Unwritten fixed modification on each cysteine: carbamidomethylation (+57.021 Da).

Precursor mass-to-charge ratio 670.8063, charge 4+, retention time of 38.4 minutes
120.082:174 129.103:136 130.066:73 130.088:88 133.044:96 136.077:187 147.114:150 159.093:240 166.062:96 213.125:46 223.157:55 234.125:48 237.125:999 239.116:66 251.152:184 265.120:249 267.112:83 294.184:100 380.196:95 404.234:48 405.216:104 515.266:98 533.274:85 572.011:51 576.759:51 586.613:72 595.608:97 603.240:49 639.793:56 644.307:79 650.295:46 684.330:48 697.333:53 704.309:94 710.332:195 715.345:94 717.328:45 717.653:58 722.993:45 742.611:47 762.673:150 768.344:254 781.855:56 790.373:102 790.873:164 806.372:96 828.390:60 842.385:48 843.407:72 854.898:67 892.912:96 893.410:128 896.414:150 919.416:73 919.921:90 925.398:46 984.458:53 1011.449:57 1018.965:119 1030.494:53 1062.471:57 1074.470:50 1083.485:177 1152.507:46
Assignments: immonium F 120.082 | y1-H2O 129.103 | y1-NH3 130.088 | immonium C(cam) 133.044 | immonium Y 136.077 | y1 147.114 | immonium W 159.093 | internal LH-CO 223.157 | a2 237.125 | internal HE-CO 239.116 | internal LH 251.152 | b2 265.120 | internal HE 267.112 | y2 294.184 | internal LHE 380.196 | y3-H2O 404.234 | y3-NH3 405.216 | b4 515.266 | y4-NH3 533.274 | b14+++ 595.608 | internal WCQQ 603.240 | b5 644.307 | b6-H2O 697.333 | y5 710.332 | b6 715.345 | y17+++ 768.344 | y11-NH3++ 781.855 | y11++ 790.373 | y11++ iso1 790.873 | b13++ 828.390 | b7 843.407 | y12++ 854.898 | b14++ 892.912 | b14++ iso1 893.410 | y6 896.414 | y13++ 919.416 | y13++ iso1 919.921 | y15++ 1018.965 | y16-H2O++ 1074.470 | y16++ 1083.485
Likeliest peptide: TYLHEAQEEHRNFEWCQQFK
Estimated probability: 0.99
Also possible: none
Molecular formula: C119H166N34O36S
Calculated mass: 2679.1925 Da
Bond coverage: 13 of 19
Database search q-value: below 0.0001
Protein: Rho GTPase-activating protein 190 isoform X1 (LOC113498072, A0A7E5VZJ4)
Protein's organism: Trichoplusia ni
Measured neutral mass: 2679.196 Da
Order not shown by the fragments: T1-Y2, H10-F13, C16-Q18

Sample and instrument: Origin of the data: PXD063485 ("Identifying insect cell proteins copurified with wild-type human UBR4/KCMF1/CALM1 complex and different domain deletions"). Sample from Trichoplusia ni. Sample details: strain: High Five cells; material: purified recombinant human UBR4/KCMF1/CALM1 complex with copurified insect proteins; extract: HisTrap affinity and size-exclusion purification. Digestion protease: trypsin. These are HCD spectra acquired on Orbitrap Exploris 480.